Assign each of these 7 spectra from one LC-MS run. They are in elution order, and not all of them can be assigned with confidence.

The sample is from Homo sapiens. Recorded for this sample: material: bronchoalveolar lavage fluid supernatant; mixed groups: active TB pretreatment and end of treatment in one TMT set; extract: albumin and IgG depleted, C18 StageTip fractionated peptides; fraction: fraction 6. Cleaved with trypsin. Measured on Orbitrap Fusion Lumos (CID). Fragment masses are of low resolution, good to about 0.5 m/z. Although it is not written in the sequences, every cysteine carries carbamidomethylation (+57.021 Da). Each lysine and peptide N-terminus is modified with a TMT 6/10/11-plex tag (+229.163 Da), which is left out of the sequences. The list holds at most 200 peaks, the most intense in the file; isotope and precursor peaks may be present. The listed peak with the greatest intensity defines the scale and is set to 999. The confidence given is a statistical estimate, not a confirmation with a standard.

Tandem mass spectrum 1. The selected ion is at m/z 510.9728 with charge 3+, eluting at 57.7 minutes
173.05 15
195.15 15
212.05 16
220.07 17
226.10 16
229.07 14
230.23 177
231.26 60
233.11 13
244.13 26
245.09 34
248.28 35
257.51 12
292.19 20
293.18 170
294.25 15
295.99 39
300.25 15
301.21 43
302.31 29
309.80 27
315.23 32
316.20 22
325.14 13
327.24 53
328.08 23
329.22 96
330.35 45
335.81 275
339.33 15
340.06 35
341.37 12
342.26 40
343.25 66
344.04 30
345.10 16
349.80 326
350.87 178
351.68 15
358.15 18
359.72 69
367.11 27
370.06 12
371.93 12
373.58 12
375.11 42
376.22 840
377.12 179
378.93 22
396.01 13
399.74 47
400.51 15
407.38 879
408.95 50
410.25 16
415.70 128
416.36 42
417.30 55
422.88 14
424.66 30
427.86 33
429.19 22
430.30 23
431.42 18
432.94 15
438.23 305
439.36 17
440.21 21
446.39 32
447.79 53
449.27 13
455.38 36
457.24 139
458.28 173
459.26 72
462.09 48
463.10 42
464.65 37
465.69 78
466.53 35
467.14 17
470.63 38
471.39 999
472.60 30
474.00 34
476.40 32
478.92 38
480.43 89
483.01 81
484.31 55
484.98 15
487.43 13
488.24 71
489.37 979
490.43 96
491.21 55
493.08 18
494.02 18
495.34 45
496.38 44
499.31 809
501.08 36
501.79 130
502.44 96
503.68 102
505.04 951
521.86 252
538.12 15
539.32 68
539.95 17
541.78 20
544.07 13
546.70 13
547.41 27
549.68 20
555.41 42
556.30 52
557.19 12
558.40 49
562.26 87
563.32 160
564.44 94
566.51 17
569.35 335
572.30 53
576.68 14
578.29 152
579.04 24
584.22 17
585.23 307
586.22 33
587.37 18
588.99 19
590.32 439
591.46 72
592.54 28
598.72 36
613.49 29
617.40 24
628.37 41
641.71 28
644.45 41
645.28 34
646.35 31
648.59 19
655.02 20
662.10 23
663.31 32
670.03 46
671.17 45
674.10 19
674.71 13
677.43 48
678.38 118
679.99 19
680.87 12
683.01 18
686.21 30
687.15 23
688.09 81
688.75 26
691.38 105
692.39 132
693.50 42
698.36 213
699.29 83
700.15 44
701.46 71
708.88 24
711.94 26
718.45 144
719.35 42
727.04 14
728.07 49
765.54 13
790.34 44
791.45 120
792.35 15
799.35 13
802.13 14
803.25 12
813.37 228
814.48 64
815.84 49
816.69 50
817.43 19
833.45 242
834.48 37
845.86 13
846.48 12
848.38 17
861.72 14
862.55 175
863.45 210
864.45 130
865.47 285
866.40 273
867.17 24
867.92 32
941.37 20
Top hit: AHFIDQTLK
Assignment confidence: 99%
Elemental formula: C65[13C]8H117N15[15N]2O18
Theoretical neutral mass: 1529.8972 Da
Share of listed intensity explained: 49%
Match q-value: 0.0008
Taxon: Homo sapiens
Measured neutral mass: 1529.897 Da
Termini: one end was not made by the enzyme
Matched peaks: b3++ 293.18, b1 301.21, b4++ 349.80, y1 376.22, y1 M+1 377.12, b5++ 407.38, b2 438.23, b2 M+1 439.36, b6++ 471.39, y2 489.37, y2 M+1 490.43, prec-H2O+++ 505.04, b7++ 521.86, b8-H2O++ 569.35, b8++ 578.29, b3 585.23, b3 M+1 586.22, y3 590.32, y3 M+1 591.46, b4 698.36, b4 M+1 699.29, y4 718.45, y4 M+1 719.35, b5 813.37, b5 M+1 814.48, y5 833.45, y5 M+1 834.48, b6 941.37

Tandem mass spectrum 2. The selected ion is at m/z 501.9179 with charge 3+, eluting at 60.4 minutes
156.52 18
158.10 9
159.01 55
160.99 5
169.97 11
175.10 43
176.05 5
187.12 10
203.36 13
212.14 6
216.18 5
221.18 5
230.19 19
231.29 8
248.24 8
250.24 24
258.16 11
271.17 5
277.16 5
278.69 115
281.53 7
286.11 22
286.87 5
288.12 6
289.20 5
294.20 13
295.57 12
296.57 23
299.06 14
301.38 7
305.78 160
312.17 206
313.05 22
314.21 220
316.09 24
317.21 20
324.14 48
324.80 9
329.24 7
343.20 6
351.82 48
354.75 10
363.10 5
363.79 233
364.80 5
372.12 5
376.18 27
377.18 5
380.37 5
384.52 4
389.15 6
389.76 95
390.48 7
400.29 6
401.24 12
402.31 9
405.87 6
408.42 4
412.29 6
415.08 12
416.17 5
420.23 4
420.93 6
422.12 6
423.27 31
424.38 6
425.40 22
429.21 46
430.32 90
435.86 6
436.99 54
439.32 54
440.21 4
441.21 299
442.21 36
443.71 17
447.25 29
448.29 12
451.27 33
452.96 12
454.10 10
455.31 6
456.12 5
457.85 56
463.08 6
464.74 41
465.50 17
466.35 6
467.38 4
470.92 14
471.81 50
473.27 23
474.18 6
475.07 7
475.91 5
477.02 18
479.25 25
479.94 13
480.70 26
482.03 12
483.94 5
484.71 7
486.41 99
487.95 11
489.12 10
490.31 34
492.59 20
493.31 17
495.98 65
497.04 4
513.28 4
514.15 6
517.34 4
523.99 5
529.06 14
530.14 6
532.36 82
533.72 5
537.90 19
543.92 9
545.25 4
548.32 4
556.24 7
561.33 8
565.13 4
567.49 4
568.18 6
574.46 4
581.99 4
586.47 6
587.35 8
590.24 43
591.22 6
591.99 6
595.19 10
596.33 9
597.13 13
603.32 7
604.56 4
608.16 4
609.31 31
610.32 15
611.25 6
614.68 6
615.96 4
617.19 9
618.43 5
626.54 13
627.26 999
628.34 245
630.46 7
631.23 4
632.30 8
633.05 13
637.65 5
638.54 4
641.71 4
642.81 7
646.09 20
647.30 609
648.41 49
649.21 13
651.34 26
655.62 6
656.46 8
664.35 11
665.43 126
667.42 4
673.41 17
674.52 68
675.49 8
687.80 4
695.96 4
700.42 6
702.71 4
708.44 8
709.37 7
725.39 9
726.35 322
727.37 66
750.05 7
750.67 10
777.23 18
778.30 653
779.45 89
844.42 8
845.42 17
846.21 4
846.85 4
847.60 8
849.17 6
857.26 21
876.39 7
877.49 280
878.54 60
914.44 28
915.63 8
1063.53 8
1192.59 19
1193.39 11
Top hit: SLCGMVWEHR
Assignment confidence: 99%
Elemental formula: C62[13C]4H103N18[15N]O17S2
Theoretical neutral mass: 1502.7325 Da
Share of listed intensity explained: 72%
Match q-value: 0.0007
Taxon: Homo sapiens
Measured neutral mass: 1502.732 Da
Termini: one end was not made by the enzyme
Matched peaks: immonium W 159.01, y1 175.10, y7+++ 305.78, y2 312.17, y4++ 314.21, b1 317.21, y5++ 363.79, b5++ 389.76, y3-H2O 423.27, y3-H2O M+1 424.38, y6++ 429.21, b2 430.32, b6++ 439.32, y3 441.21, y3 M+1 442.21, y7++ 457.85, b7++ 532.36, b3 590.24, b3 M+1 591.22, y4-H2O 609.31, y4-H2O M+1 610.32, y4 627.26, y4 M+1 628.34, b4 647.30, b4 M+1 648.41, b9++ 665.43, y5 726.35, y5 M+1 727.37, b5 778.30, b5 M+1 779.45, y6 857.26, b6 877.49, b6 M+1 878.54, y7 914.44, y7 M+1 915.63

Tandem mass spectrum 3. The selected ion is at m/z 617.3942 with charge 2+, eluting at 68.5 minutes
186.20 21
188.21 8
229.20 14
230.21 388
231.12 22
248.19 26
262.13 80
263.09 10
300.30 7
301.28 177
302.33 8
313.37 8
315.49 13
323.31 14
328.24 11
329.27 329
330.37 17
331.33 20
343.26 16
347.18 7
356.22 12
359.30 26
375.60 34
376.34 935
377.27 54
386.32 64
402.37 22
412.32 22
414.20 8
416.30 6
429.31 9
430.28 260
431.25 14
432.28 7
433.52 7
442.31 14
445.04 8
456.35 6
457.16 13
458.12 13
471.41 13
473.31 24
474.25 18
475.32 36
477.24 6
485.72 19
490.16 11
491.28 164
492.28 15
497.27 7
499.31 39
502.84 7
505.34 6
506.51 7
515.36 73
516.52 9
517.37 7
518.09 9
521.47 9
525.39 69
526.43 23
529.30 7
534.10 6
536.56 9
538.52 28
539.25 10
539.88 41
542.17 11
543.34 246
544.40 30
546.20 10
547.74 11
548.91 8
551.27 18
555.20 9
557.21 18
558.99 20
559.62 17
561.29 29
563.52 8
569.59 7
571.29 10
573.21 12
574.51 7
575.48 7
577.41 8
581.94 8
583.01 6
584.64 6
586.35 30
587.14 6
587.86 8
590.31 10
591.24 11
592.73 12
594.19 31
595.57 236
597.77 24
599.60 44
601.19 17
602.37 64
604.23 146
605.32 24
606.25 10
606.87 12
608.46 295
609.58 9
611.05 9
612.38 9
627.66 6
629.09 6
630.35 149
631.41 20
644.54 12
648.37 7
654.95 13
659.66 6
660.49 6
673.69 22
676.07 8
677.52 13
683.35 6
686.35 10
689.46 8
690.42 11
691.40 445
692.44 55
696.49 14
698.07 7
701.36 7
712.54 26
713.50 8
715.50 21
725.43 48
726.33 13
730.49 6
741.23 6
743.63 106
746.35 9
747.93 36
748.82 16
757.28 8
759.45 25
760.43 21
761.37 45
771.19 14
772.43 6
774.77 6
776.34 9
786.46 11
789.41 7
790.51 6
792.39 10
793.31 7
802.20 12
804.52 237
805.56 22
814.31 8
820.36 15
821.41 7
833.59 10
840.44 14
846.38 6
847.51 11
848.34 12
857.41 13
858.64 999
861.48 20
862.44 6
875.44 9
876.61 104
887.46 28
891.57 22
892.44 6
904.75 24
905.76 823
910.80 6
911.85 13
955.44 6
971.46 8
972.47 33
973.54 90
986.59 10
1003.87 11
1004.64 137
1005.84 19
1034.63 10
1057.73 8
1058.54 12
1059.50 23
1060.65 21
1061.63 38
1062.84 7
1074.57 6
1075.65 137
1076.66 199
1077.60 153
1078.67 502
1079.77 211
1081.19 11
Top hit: VTLTVDK
Assignment confidence: 35%
Other possibilities: LSISIDK (25%); something else (40%)
The evidence is split between these peptides.
Measured neutral mass: 1232.774 Da
Matched peaks (top candidate): a1 301.28, b1 329.27, y1-NH3 359.30, y1 376.34, y1 M+1 377.27, a2 402.37, b2-H2O 412.32, b2 430.28, b2 M+1 431.25, y2-H2O 473.31, y2 491.28, y2 M+1 492.28, a3 515.36, b3-H2O 525.39, b3-H2O M+1 526.43, b3 543.34, b3 M+1 544.40, prec-H2O++ 608.46, y4 691.40, y4 M+1 692.44, a5 715.50, b5-H2O 725.43, b5-H2O M+1 726.33, b5 743.63, y5 804.52, y5 M+1 805.56, b6 858.64, y6 905.76

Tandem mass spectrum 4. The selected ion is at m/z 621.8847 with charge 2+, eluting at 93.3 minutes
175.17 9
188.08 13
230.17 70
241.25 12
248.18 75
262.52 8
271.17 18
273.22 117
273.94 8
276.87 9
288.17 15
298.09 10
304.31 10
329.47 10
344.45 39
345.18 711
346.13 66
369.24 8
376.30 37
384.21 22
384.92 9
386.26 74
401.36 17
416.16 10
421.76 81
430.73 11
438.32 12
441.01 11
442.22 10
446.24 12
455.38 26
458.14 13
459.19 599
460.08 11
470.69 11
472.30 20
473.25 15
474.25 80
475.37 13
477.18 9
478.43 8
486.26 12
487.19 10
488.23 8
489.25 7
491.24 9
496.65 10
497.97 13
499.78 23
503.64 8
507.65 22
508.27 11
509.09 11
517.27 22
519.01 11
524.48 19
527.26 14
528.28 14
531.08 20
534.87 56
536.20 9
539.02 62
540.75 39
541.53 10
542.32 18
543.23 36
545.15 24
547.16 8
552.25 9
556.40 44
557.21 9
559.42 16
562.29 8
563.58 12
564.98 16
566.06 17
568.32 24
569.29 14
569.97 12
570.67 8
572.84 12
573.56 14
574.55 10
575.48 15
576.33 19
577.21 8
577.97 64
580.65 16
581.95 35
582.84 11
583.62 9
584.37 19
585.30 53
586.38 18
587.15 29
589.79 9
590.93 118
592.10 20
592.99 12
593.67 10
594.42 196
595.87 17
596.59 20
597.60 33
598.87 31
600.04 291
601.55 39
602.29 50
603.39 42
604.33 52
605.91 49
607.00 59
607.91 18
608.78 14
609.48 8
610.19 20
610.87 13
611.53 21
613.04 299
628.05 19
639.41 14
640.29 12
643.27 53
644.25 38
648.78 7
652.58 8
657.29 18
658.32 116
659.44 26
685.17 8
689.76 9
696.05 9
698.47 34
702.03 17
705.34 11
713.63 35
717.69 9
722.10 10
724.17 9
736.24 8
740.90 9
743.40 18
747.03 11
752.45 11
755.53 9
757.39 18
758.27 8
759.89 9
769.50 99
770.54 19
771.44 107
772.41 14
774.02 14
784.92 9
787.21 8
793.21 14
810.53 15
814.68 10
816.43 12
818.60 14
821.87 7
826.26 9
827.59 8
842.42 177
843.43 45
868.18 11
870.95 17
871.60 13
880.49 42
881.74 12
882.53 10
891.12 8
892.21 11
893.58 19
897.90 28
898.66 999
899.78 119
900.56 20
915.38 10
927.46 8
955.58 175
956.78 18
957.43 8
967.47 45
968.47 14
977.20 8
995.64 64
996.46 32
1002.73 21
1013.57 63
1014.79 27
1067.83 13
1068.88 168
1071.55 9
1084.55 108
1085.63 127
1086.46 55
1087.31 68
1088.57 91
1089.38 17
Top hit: N[+0.9840]EALIALLR
Assignment confidence: 99%
Elemental formula: C53[13C]4H100N13[15N]O16
Theoretical neutral mass: 1241.7546 Da
Share of listed intensity explained: 38%
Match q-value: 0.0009
Taxon: Homo sapiens
Measured neutral mass: 1241.755 Da
Matched peaks: b1 345.18, y4-NH3 455.38, b2 474.25, b2 M+1 475.37, a3 517.27, y5 585.30, y5 M+1 586.38, prec-H2O++ 613.04, b4 658.32, b4 M+1 659.44, y6 698.47, y7 769.50, y7 M+1 770.54, b5 771.44, b5 M+1 772.41, b6 842.42, b6 M+1 843.43, y8-H2O 880.49, y8 898.66, y8 M+1 899.78, b7 955.58

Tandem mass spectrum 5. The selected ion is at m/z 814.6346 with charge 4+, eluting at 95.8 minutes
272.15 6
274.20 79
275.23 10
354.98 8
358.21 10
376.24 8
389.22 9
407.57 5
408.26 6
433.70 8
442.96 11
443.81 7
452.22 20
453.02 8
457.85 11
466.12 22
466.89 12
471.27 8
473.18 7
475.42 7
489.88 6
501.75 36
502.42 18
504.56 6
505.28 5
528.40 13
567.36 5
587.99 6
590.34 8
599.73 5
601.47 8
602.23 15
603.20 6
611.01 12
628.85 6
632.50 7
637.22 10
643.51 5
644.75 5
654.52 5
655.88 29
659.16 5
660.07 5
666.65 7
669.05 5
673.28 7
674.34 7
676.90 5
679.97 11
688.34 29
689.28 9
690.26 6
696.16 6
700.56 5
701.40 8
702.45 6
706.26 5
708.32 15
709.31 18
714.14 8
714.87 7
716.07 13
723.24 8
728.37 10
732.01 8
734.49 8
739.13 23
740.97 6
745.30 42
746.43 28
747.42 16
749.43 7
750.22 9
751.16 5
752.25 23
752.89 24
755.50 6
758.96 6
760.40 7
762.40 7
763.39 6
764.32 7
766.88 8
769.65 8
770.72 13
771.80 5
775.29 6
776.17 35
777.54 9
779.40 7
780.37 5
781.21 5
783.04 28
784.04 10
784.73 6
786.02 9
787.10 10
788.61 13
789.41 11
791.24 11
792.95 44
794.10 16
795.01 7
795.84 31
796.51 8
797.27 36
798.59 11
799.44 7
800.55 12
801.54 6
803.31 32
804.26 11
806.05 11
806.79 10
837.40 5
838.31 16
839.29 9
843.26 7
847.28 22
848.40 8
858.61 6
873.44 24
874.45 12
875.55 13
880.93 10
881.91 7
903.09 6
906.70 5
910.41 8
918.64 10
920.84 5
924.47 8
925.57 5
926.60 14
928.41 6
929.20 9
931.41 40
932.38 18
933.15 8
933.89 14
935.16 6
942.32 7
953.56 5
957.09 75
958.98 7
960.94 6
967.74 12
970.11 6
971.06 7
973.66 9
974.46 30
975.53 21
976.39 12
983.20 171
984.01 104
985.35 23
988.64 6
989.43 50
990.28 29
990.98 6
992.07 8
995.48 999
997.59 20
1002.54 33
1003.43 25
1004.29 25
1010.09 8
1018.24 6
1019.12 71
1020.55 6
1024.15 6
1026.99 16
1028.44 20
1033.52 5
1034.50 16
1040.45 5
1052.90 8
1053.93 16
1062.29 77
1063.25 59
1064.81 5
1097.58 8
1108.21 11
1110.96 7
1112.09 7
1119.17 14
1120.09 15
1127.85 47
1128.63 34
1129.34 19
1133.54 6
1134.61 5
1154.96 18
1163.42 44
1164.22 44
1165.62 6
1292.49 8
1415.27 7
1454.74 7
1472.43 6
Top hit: none found
Measured neutral mass: 3254.509 Da

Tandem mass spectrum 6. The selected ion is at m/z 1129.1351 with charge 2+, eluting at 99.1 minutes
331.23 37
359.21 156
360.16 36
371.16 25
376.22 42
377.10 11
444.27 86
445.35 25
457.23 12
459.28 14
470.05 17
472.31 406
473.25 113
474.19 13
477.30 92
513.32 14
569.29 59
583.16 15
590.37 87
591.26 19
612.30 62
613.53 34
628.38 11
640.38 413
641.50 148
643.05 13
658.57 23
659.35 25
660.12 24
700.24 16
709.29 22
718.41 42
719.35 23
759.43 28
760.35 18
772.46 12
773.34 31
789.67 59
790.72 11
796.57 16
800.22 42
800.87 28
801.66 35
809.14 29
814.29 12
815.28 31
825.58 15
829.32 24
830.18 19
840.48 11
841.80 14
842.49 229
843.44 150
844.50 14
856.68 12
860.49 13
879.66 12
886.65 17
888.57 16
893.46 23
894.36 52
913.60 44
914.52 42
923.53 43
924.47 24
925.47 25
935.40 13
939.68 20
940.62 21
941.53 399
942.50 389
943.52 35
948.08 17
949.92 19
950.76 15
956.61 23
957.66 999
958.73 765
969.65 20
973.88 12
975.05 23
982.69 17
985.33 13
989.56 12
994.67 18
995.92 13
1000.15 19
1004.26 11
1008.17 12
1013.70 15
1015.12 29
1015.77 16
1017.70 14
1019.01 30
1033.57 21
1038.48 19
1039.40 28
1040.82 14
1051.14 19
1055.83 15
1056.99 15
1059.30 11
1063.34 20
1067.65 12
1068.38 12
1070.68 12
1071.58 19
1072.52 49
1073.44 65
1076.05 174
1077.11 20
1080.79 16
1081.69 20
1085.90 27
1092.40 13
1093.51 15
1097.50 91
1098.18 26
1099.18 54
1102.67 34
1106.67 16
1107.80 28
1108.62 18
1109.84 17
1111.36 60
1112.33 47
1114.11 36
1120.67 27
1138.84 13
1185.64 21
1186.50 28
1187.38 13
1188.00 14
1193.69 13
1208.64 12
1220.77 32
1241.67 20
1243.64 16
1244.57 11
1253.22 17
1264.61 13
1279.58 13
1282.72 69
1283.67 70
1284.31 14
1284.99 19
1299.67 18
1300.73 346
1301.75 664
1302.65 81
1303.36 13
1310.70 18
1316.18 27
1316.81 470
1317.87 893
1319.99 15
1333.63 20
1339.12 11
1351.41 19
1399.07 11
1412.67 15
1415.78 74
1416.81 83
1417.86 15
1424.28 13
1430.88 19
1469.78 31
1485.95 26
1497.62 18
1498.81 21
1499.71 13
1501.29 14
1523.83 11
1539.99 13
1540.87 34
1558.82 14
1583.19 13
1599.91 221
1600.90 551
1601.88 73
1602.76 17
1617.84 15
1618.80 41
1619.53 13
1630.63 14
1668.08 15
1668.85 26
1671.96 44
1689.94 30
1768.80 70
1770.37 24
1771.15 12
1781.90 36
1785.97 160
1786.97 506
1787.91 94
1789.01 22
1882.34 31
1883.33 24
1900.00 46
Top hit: EIPAW[+15.9949]VPFDPAAQITK
Assignment confidence: 75%
Other possibilities: something else (25%)
Measured neutral mass: 2256.256 Da
Matched peaks: a1 331.23, b1 359.21, b1 M+1 360.16, y1 376.22, y1 M+1 377.10, a2 444.27, b2 472.31, b2 M+1 473.25, y2 477.30, b3 569.29, y3 590.37, y3 M+1 591.26, a4 612.30, b4 640.38, b4 M+1 641.50, y4 718.41, y4 M+1 719.35, b5 842.49, b5 M+1 843.44, y14++ 893.46, a6 913.60, b6-H2O 923.53, y7-NH3 940.62, b6 941.53, y7 957.66, y7 M+1 958.73, b8 1185.64, b9-H2O 1282.72, b9 1300.73, y10 1316.81, y11 1415.78, y12-H2O 1599.91, y12-NH3 1600.90, y12-NH3 M+1 1601.88, y13-NH3 1671.96, y14 1785.97

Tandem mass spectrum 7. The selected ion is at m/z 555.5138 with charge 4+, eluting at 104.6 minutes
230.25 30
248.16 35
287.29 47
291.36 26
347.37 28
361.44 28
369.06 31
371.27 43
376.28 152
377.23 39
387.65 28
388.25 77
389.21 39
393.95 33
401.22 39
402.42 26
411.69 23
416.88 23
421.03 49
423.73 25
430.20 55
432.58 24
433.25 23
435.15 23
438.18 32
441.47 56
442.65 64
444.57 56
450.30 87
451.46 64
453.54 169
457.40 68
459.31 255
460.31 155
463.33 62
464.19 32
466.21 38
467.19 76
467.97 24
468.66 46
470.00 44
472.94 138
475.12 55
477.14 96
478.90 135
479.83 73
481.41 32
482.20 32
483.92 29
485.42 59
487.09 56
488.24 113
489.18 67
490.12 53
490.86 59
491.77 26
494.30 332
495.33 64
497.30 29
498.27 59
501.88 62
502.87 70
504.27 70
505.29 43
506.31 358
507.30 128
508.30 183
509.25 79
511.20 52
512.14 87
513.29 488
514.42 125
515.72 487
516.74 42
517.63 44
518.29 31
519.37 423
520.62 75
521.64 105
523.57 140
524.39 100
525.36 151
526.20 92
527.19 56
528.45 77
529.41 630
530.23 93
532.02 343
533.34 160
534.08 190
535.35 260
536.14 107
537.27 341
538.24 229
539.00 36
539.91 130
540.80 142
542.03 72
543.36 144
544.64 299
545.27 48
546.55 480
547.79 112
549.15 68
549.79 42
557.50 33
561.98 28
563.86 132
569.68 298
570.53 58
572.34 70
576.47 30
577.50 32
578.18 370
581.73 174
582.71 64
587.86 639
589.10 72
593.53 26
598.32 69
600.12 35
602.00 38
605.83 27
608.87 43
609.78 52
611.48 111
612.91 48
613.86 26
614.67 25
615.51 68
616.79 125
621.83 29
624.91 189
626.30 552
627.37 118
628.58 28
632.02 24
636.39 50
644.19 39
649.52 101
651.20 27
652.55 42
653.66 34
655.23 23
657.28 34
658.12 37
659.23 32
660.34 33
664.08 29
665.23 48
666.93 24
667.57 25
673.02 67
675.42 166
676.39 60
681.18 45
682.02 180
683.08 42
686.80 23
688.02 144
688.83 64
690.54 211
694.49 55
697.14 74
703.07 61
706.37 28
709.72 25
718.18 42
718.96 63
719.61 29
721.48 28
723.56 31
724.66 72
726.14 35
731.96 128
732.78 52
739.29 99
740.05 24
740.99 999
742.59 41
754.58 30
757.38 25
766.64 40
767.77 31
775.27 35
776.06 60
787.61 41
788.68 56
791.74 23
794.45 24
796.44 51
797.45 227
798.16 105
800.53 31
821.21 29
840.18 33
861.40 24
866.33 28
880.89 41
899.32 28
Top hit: GPELLTM[+15.9949]WFGESEANVR + a calcium ion in place of two protons (+37.947 Da) (site open)
Assignment confidence: 85%
Other possibilities: something else (15%)
Taxon: Homo sapiens
Measured neutral mass: 2218.026 Da
Matched peaks: y8++ 450.30, y4 459.31, b3 513.29, b3 M+1 514.42, y10++ 616.79, b4 626.30, b4 M+1 627.37, y6 675.42, y6 M+1 676.39, y11++ 690.54, b5 739.29, y12++ 740.99, y13++ 797.45